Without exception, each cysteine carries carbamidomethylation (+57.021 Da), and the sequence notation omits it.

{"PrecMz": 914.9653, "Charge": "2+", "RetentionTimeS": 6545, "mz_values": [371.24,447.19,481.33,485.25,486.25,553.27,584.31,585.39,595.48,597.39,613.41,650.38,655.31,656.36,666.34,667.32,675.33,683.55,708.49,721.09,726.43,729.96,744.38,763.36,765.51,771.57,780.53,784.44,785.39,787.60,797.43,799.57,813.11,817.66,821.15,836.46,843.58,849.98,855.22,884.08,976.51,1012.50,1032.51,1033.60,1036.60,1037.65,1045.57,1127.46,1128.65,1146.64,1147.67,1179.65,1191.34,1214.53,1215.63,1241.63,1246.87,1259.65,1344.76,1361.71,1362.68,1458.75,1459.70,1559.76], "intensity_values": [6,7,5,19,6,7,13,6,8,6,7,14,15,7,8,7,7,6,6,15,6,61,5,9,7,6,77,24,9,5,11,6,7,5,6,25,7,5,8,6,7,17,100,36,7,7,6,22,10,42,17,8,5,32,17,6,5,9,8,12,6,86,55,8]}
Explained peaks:
y3 +FYR	485.25
y4 +V	584.31
y5 +A	655.31
y6 +E	784.44
y8 +ID	1012.50
y9 +D	1127.46
y10 +S	1214.53
y11 +F	1361.71
y12 +P	1458.75
y12^2	729.96
y13 +T	1559.76
y13^2	780.53
b4	371.24
b10	1045.57
b13 +EAV	1344.76
y12-18^2	721.09
b6-18	597.39
y3+i	486.25
y4+i	585.39
y5+i	656.36
y6+i	785.39
y9+i	1128.65
y10+i	1215.63
y11+i	1362.68
y12+i	1459.70
Proposed sequence: LGVTPFSDIDEAVFYR
Confidence: 99%
Alternatives: none in contention
Modifications: none | Molecular formula: C85H125N19O26 | Backbone bonds with an ion: 10 of 15 | Precursor neutral mass: 1827.916 Da

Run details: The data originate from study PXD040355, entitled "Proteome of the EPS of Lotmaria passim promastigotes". Recorded for this sample: organism: Lotmaria passim; material: extracellular polymeric substances with extracellular vesicles from promastigotes; time: late-log phase; extract: 100,000 x g ultracentrifugation pellet, in-gel trypsin digest. For digestion, trypsin was used. Precursors were fragmented using CID; instrument: LTQ Orbitrap Velos. The fragment scans are low resolution (about ±0.5 m/z).